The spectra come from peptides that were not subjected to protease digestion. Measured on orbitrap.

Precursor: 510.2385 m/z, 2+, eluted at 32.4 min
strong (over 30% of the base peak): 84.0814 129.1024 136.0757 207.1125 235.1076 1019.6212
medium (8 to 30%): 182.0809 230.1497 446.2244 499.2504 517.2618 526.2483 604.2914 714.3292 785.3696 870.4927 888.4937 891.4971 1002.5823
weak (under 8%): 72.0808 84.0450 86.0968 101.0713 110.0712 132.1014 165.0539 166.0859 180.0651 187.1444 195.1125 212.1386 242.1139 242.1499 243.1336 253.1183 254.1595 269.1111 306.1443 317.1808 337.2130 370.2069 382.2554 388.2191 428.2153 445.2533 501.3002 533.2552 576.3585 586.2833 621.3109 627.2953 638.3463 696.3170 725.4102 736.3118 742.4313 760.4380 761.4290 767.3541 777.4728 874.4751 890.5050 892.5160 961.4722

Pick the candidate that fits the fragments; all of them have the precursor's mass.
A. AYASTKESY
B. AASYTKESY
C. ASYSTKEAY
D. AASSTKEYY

AYASTKESY, choice A.

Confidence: near certain, 99%
Peak identities: a(2) at 207.1125, imm. Y at 136.0757, b(2) at 235.1076, imm. K-NH3 at 84.0814, y(7) at 785.3696, y(6) at 714.3292, int. TK at 230.1497, y(4) at 526.2483, int. STKE at 446.2244, y(1) at 182.0809, y(5) at 627.2953, y(7)-H2O at 767.3541, int. TK-H2O at 212.1386, imm. E-H2O at 84.0450, int. STK at 317.1808, int. ASTK at 388.2191, y(2) at 269.1111, b(3) at 306.1443, y(6)-H2O at 696.3170
Apparently also in the isolation window: KPRPPPSQL (2+), giving y(1) at 132.1014, b(3) at 382.2554, b(5) at 576.3585, y(6) at 638.3463, y(8) at 891.4971